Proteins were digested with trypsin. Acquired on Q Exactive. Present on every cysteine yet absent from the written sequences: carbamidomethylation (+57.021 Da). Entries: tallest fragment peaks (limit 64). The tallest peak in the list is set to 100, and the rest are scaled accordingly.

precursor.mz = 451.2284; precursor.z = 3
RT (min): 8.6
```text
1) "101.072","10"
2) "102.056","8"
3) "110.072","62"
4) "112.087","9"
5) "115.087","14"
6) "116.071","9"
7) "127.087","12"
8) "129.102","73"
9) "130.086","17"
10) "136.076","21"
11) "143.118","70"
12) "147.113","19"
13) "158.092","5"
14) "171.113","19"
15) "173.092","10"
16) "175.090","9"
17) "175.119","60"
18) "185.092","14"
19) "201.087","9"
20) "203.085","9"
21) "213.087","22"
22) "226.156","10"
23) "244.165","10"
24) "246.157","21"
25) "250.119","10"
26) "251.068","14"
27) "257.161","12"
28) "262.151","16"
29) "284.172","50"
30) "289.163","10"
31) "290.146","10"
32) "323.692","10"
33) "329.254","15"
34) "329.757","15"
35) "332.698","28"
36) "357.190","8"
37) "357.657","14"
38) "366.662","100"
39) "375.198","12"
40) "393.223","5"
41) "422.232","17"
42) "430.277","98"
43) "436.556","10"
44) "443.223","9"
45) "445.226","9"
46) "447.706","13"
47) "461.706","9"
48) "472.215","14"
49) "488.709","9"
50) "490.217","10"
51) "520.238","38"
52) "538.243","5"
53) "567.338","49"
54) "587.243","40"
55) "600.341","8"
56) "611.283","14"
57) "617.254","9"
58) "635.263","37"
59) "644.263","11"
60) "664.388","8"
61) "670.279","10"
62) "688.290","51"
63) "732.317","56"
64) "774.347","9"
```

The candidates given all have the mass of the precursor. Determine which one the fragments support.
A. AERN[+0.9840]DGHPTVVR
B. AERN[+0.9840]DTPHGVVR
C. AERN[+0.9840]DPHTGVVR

B; AERN[+0.9840]DTPHGVVR.

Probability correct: 99%
Matched peaks:
mz,ion
102.06,Imm-E
110.07,Imm-H
112.09,Imm-R-NH3
158.09,y1-NH3
173.09,a2
175.12,y1
201.09,b2
257.16,y2-NH3
284.17,y5++
332.70,y6++
357.19,b3
393.22,internal HGVV
430.28,y4
445.23,prec-H2O+++
461.71,b8++
472.22,b4
490.22,b9++
567.34,y5
587.24,b5
664.39,y6
670.28,b6-H2O
688.29,b6